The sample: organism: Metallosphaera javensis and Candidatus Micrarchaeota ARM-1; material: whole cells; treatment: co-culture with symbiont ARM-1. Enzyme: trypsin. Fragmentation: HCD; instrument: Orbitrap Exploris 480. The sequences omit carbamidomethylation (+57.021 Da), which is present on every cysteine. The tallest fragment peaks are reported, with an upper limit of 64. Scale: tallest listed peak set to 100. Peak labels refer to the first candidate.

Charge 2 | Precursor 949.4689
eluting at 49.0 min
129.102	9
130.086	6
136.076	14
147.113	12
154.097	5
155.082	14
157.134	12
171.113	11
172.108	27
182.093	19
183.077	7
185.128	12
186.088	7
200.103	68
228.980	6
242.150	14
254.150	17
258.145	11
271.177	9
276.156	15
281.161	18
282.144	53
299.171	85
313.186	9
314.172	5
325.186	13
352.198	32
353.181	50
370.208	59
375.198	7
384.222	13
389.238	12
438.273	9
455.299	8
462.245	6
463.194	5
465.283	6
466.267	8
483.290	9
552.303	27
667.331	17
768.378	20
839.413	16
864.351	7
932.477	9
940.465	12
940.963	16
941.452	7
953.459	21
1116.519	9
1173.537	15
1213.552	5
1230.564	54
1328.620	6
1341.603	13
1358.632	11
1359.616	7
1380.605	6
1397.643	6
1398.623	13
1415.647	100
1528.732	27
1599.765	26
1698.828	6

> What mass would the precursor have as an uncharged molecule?
Taking the proton mass 1.00728 off the m/z and then multiplying by 2 gives 1896.923 Da.

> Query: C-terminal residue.
Lysine, symbol K.

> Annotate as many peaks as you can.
{"y1 +K": 147.113, "y2 +E": 276.156, "y3 +L": 389.238, "y4 +Y": 552.303, "y5 +D": 667.331, "y6 +T": 768.378, "y7 +A": 839.413, "y8 +N": 953.459, "y9 +Y": 1116.519, "y10 +G": 1173.537, "y11 +G": 1230.564, "y12 +Q": 1358.632, "y13 +G": 1415.647, "y14 +I": 1528.732, "y15 +A": 1599.765, "y16 +V": 1698.828, "b2 +QA": 200.103, "b3 +V": 299.171, "b4 +A": 370.208, "b5 +I": 483.290, "y1-H2O": 129.102, "y1-NH3": 130.086, "y2-H2O": 258.145, "y12-NH3": 1341.603, "y13-H2O": 1397.643, "y13-NH3": 1398.623, "b2-H2O": 182.093, "b2-NH3": 183.077, "b3-H2O": 281.161, "b3-NH3": 282.144, "b4-H2O": 352.198, "b4-NH3": 353.181, "b5-H2O": 465.283, "b5-NH3": 466.267, "b14-H2O": 1328.620, "a2": 172.108, "a3": 271.177, "a5": 455.299, "p-H2O++": 940.465, "p-NH3++": 940.963, "internal AI-CO": 157.134, "internal AV": 171.113, "internal AI": 185.128, "internal GQ": 186.088, "internal AVA": 242.150, "immonium Y": 136.076}

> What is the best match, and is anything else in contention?
QAVAIGQGGYNATDYLEK, 99%